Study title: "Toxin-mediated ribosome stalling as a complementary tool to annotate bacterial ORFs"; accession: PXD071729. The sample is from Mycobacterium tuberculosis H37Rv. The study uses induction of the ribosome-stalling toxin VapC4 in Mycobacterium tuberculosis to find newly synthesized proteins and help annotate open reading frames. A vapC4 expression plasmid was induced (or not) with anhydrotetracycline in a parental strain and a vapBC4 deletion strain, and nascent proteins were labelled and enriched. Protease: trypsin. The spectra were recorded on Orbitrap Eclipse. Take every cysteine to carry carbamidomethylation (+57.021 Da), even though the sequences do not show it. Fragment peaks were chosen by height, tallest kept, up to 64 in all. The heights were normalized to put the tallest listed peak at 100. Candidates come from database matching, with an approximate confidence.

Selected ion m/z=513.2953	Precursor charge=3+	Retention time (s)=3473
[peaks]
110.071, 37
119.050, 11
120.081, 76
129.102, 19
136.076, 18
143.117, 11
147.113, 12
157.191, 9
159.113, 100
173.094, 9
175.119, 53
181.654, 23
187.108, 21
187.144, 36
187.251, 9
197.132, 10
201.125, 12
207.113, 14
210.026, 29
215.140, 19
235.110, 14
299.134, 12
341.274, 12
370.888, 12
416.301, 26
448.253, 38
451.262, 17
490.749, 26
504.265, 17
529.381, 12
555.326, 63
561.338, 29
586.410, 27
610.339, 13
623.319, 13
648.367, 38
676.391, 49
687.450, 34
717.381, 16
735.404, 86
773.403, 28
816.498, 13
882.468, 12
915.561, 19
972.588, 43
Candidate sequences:
1. SVLEHGVETGIIKR (prob. 0.99)
Mods: none | Molecular formula: C67H116N20O21 | Precursor error: +1.1 ppm | Explained intensity: 44% | Bond coverage: 10 of 13 | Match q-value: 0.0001 | Protein match: Cytochrome bc1 complex cytochrome b subunit (qcrB, P9WP37) | Location: 444-457 | Protein's organism: Mycobacterium tuberculosis | Measured neutral mass: 1536.864 Da | Order taken from the database: S1-V2, L3-E4, I12-K13
Annotated peaks:
175.119	y1
416.301	y3
529.381	y4
586.410	y5
687.450	y6
816.498	y7
915.561	y8
972.588	y9
555.326	y10^2
676.391	y12^2
451.262	y12^3
187.108	b2
623.319	b6
159.113	a2
110.071	immonium H
Apparently also in the isolation window: SGFSSISVSR, 2+, precursor 513.77. Ions: y4 448.253, y5 561.338, y6 648.367, y7 735.404, y8 882.468